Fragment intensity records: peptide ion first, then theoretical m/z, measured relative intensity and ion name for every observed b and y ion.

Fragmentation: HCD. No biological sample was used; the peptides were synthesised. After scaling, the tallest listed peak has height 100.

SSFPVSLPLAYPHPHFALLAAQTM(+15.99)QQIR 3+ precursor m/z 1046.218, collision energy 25
175.07 1 = b2
175.12 2 = y1
322.14 1 = b3
416.26 1 = y3
419.19 3 = b4
460.73 1 = y7++
518.26 3 = b5
605.29 2 = b6
691.36 1 = y5
718.38 6 = b7
792.40 1 = y6
870.96 3 = y15++
889.46 1 = b16++
920.46 2 = y7
939.49 34 = y16++
988.02 10 = y17++
991.50 3 = y8
1062.54 4 = y9
1069.55 6 = y18++
1073.58 2 = b20++
1105.07 3 = y19++
1161.61 2 = y20++
1175.62 2 = y10
1210.14 100 = y21++
1266.68 8 = y22++
1310.20 20 = y23++
1359.73 6 = y24++
1359.74 6 = y12
1408.26 14 = y25++
1740.92 1 = y15

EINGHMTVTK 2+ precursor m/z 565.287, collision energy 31
147.11 77 = y1
243.13 10 = b2
248.16 81 = y2
347.23 6 = y3
358.69 21 = y6++
387.20 10 = y7++
444.22 73 = y8++
448.28 21 = y4
500.77 27 = y9++
551.26 6 = b5
579.32 47 = y5
682.30 12 = b6
716.38 23 = y6
773.40 42 = y7
882.41 10 = b8
887.44 100 = y8

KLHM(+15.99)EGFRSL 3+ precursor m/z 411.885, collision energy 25
110.07 37 = immonium H
132.10 12 = y1
190.13 8 = b3++
219.13 11 = y2
242.19 11 = b2
261.66 5 = y4++
263.64 32 = b4++
290.17 6 = y5++
328.17 55 = b5++
354.69 2 = y6++
356.68 29 = b6++
375.24 21 = y3
379.25 60 = b3
428.21 100 = y7++
430.21 3 = b7++
496.73 50 = y8++
508.26 3 = b8++
522.30 35 = y4
526.28 3 = b4
551.78 2 = b9++
553.28 93 = y9++
579.32 83 = y5
708.37 29 = y6
855.40 11 = y7

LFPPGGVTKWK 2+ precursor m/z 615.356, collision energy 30
147.11 4 = y1
261.16 5 = b2
333.19 2 = y2
436.75 13 = y8++
485.28 100 = y9++
558.81 2 = y10++
562.33 1 = y4
775.45 3 = y7
872.50 11 = y8
969.55 13 = y9

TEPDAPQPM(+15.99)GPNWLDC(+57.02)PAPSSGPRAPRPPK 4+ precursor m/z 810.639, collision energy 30
231.10 22 = b2
244.17 4 = y2
341.22 3 = y3
472.27 6 = y14+++
514.21 24 = b5
623.85 22 = y12++
659.37 6 = y13++
707.90 100 = y14++
734.04 4 = y20+++
739.33 24 = b7
753.05 5 = y21+++
787.91 75 = y15++
802.06 5 = y22+++
834.41 74 = y23+++
845.43 92 = y16++
901.97 38 = y17++
909.45 7 = y25+++
995.01 8 = y18++
1052.03 5 = y19++
1100.56 5 = y20++
1129.07 14 = y21++
1251.11 9 = y23++

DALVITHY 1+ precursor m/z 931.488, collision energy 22
187.07 1 = b2
300.16 13 = b3
319.14 85 = y2
399.22 36 = b4
420.19 100 = y3
512.31 16 = b5
533.27 51 = y4
613.36 30 = b6
632.34 17 = y5
745.42 8 = y6
750.41 65 = b7
816.46 17 = y7

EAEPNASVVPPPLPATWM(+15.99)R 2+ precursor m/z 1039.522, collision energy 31
175.12 1 = y1
201.09 1 = b2
330.13 3 = b3
542.78 4 = y9++
591.31 8 = y10++
612.26 9 = b6
699.29 6 = b7
777.37 9 = y6
798.36 12 = b8
897.43 13 = b9
987.51 4 = y8
1084.56 8 = y9
1181.61 100 = y10
1280.68 15 = y11
1379.75 2 = y12
1466.78 3 = y13

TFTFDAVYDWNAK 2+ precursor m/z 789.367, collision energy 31
147.11 9 = y1
218.15 13 = y2
249.12 100 = b2
332.19 28 = y3
350.17 27 = b3
518.27 57 = y4
612.27 4 = b5
633.30 40 = y5
683.30 2 = b6
796.36 91 = y6
895.43 42 = y7
966.47 45 = y8
1081.49 67 = y9
1228.56 35 = y10
1329.61 46 = y11

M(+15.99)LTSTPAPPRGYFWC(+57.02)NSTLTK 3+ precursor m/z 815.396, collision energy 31
147.11 8 = y1
248.16 25 = y2
261.13 100 = b2
361.24 11 = y3
362.17 41 = b3
449.21 2 = b4
462.29 9 = y4
505.24 1 = y8++
549.32 6 = y5
550.25 2 = b5
663.37 6 = y6
823.40 7 = y7
863.92 37 = y14++
899.44 7 = y15++
947.97 93 = y16++
998.49 20 = y17++
1009.48 3 = y8
1042.01 32 = y18++
1092.53 37 = y19++
1149.07 4 = y20++
1376.63 2 = y11

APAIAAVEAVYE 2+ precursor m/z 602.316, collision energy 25
148.06 41 = y1
169.10 1 = b2
240.13 1 = b3
311.12 100 = y2
353.22 4 = b4
410.19 3 = y3
424.26 6 = b5
481.23 1 = y4
495.29 5 = b6
594.36 11 = b7
610.27 2 = y5
723.40 17 = b8
794.44 44 = b9
893.51 43 = b10
1056.57 5 = b11

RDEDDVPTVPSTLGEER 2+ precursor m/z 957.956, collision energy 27
175.12 36 = y1
272.14 8 = b2
304.16 20 = y2
516.20 35 = b4
631.23 100 = b5
730.30 21 = b6
822.39 20 = y15++
888.44 16 = y8
1027.47 17 = b9
1185.61 25 = y11
1284.68 88 = y12
1399.71 36 = y13
1611.75 10 = b15
1740.79 19 = b16
1758.80 7 = y16